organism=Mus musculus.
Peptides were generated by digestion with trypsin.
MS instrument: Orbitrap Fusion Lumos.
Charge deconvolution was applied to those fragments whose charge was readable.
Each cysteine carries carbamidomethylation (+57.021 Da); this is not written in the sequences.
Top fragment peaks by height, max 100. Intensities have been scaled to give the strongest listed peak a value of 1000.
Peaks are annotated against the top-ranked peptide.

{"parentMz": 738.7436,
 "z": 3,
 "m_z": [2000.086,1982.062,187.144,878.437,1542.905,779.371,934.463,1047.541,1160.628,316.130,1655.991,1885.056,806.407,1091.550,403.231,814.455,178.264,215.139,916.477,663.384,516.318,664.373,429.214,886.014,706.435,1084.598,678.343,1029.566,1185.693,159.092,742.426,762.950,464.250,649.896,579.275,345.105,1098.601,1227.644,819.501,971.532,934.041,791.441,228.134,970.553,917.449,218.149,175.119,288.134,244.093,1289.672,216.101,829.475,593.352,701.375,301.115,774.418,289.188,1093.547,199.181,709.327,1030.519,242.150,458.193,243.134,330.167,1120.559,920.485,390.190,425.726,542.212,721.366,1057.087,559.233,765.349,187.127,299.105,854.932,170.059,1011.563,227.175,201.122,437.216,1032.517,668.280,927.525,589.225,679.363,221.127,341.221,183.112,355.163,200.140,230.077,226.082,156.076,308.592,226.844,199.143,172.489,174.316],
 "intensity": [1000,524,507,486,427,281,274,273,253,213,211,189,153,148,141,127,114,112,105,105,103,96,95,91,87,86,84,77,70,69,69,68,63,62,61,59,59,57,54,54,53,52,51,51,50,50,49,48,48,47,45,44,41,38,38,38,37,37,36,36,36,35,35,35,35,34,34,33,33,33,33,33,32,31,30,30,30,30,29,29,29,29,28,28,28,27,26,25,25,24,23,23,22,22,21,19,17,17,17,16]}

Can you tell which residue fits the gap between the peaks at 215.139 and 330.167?
A residue mass of 115.027, that of aspartate (D), matches the observed gap of 115.028.

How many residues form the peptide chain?
20 residues in total.

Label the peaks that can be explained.
y(1) (175.12), internal LS-H2O (183.11), a(2) (187.14), internal LI-CO (199.18), internal LN-CO (200.14), internal LS (201.12), b(2) (215.14), internal LI (227.18), internal LN (228.13), internal DN (230.08), b(3) (330.17), internal DND (345.11), y(9)-NH3++ (464.25), b(5)-NH3 (542.21), b(5) (559.23), y(11)++ (593.35), y(12)++ (649.90), y(13)++ (706.44), y(14)-H2O++ (762.95), y(15)-H2O++ (819.50), y(16)++ (886.01), y(17)-H2O++ (934.04), b(19)-H2O++ (1011.56), y(19)++ (1057.09), y(11) (1185.69), y(14) (1542.91), y(15) (1655.99), y(17) (1885.06), y(18)-H2O (1982.06), y(18) (2000.09)

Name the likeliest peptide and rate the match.
TLDNDIMLIKLSSPVTLNAR (very strong)

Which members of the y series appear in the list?
y1, y11, y12, y13, y14, y15, y16, y17, y18 and y19.

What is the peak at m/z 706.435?
The annotation at m/z 706.435 is y(13)++, which stands for the last 13 residues (LIKLSSPVTLNAR), charge 2+.